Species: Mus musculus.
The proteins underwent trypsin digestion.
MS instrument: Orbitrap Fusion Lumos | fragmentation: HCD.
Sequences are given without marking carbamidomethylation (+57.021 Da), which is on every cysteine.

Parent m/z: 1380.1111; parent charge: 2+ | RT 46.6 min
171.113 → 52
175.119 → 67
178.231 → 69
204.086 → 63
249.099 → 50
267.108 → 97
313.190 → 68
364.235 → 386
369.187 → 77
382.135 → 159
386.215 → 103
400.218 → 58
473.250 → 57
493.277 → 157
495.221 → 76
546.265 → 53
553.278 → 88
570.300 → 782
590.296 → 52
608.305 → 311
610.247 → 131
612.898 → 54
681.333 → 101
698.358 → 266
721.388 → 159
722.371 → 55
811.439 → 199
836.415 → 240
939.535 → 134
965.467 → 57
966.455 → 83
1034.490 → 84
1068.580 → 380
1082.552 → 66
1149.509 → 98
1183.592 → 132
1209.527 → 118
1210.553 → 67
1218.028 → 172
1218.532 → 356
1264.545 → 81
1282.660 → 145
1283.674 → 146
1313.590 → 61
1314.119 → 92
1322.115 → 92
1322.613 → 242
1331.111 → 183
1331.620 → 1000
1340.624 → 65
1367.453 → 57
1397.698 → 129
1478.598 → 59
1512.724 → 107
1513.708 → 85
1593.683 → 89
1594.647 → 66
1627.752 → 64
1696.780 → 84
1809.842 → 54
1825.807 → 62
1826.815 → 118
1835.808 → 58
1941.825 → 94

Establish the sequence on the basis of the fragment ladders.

Precursor (2+) at m/z 1380.1111: neutral mass 2758.208 Da.

Here is the y series, read from the C-terminus and starting from water plus a proton (19.018):
y1 175.119: +156.101 = R
y3 386.215: +211.096 = possibly N + P (order not shown)
y4 473.250: +87.035 = S
y5 570.300: +97.050 = P
y6 698.358: +128.058 = Q
y7 811.439: +113.081 = L/I
y8 939.535: +128.096 = K
y9 1068.580: +129.045 = E
y10 1183.592: +115.012 = D
y11 1282.660: +99.068 = V
y12 1397.698: +115.038 = D
y13 1512.724: +115.026 = D
y14 1627.752: +115.028 = D
MH+ - last y ion: 1131.46 = an open gap

b series, N-terminal end first, starting from the mass of a proton (1.007):
b? 364.235: +363.228 = an open gap
b? 493.277: +129.042 = E
b? 608.305: +115.028 = D
b? 721.388: +113.083 = L/I
b? 836.415: +115.027 = D
b? 965.467: +129.052 = E

Joining the ladders at b 965.467 and y 1627.752: 167.00 = S(+79.97)

These singly charged ions give only part of the sequence: <gap 363.228>EDLDES(ph)DDDVDEKLQPS<gap 211.096>R. Each L may be isoleucine.

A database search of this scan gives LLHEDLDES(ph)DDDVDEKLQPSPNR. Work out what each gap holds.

The gap of 363.228 is LLH, calculated 363.227.
The gap of 211.096 is PN, calculated 211.096.
Whole peptide: calculated 2758.197 Da, measured 2758.208.

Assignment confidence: 0.99
Matched peaks: 175.12 = y(1); 386.22 = y(3); 473.25 = y(4); 570.30 = y(5); 698.36 = y(6); 811.44 = y(7); 939.54 = y(8); 1068.58 = y(9); 1183.59 = y(10); 1282.66 = y(11); 1397.70 = y(12); 1512.72 = y(13); 1627.75 = y(14); 364.24 = b(3); 493.28 = b(4); 608.31 = b(5); 721.39 = b(6); 836.42 = b(7); 965.47 = b(8); 369.19 = y(3)-17; 553.28 = y(5)-17; 681.33 = y(6)-17; 1696.78 = y(15)-98; 1825.81 = y(16)-98; 1218.03 = y(21)-98(2+); 590.30 = b(5)-18; 1034.49 = b(9)-98; 1149.51 = b(10)-98; 1264.55 = b(11)-98; 1331.11 = precursor-98(2+); 249.10 = int. HE-18; 267.11 = int. HE; 382.14 = int. HED; 495.22 = int. LHED; 1218.53 = y(21)-98(2+) iso1; 1283.67 = y(11) iso1; 1826.82 = y(16)-98 iso1